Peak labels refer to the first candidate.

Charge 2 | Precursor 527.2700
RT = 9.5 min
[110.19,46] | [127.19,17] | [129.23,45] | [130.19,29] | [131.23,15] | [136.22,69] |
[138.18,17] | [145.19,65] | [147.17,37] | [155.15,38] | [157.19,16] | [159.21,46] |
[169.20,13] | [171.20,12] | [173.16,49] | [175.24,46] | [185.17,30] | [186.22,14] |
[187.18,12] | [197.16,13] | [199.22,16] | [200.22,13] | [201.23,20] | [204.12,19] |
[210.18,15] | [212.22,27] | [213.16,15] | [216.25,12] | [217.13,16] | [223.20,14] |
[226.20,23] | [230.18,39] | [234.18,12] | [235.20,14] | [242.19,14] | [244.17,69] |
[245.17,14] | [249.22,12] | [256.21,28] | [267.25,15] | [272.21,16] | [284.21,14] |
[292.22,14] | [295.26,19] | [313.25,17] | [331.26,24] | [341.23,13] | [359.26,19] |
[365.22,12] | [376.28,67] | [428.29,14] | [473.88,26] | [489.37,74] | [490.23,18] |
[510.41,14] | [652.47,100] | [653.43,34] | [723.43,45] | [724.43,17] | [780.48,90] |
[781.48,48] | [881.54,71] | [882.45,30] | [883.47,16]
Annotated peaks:
| m/z | ion |
|---|---|
| 652.47 | y5 |
| 780.48 | y7 |
| 489.37 | y4 |
| 881.54 | y8 |
| 136.22 | immonium Y |
| 376.28 | y3 |
| 145.19 | a2 |
| 173.16 | b2 |
| 781.48 | y7 13C |
| 175.24 | y1 |
| 723.43 | y6 |
| 155.15 | b2-18 |
| 653.43 | y5 13C |
| 882.45 | y8 13C |
| 256.21 | b3-18 |
| 331.26 | b4 |
| 359.26 | y3-17 |
| 490.23 | y4 13C |
| 313.25 | b4-18 |
| 724.43 | y6 13C |
| 157.19 | y1-18 |
| 272.21 | y2-17 |
Likeliest peptide: ATTGAYISNR
How sure: 99%
Modifications: none | Monoisotopic mass: 1052.5251 Da | Bond coverage: 7 of 9 | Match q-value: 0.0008 | Source protein: proteasome endopeptidase complex (LOC409831, A0A7M7MRT2) | Species: Apis mellifera | Residues the ladder does not order: A1-T2, S8-N9

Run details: Material from Apis mellifera was analysed. Conditions of this sample: material: hemocytes; extract: cell-surface tryptic shaving peptides. Peptides were generated by digestion with trypsin. Instrument = Orbitrap Exploris 240; fragmentation = HCD. Low-resolution MS/MS; allow 0.5 m/z on fragment masses.